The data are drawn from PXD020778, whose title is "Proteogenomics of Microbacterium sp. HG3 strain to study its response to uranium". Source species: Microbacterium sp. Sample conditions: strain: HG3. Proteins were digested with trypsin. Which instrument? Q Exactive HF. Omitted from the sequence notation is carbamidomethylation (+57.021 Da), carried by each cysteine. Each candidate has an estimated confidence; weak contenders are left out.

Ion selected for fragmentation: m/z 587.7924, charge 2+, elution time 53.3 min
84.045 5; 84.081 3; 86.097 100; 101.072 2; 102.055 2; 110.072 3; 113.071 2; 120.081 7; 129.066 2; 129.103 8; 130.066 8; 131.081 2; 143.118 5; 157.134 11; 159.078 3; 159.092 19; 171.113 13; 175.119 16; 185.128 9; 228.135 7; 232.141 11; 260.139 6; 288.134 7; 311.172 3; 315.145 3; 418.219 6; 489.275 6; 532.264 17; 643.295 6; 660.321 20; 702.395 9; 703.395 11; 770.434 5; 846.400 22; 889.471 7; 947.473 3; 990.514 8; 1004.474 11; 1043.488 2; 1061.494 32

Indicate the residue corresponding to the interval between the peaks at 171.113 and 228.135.
It works out to 57.022, which fits glycine (G) (residue mass 57.021).

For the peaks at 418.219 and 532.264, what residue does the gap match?
Delta = 114.045; match: asparagine (N) (residue mass 114.043).

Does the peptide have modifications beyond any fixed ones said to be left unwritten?
No, there is none to report.

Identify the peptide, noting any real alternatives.
IGGTWQNWGR
P(correct): 99%
Alternatives: none in contention

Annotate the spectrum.
- y1, 175.12
- y2, 232.14
- y3, 418.22
- y4, 532.26
- y5, 660.32
- y6, 846.40
- y8, 1004.47
- y9, 1061.49
- b2, 171.11
- b3, 228.14
- y5-NH3, 643.30
- y9-H2O, 1043.49
- b4-H2O, 311.17
- a2, 143.12
- internal GT-CO, 131.08
- internal GT, 159.08
- internal TW-CO, 260.14
- internal TW, 288.13
- internal WQ, 315.15
- imm. Q-NH3, 84.05
- imm. L/I, 86.10
- imm. Q, 101.07
- imm. W, 159.09

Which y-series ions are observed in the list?
y1, y2, y3, y4, y5, y6, y8 and y9.

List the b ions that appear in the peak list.
b2 and b3.

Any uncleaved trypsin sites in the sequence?
Zero.

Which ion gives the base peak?
What appears at m/z 86.097 is imm. L/I, namely the immonium ion of leucine or isoleucine.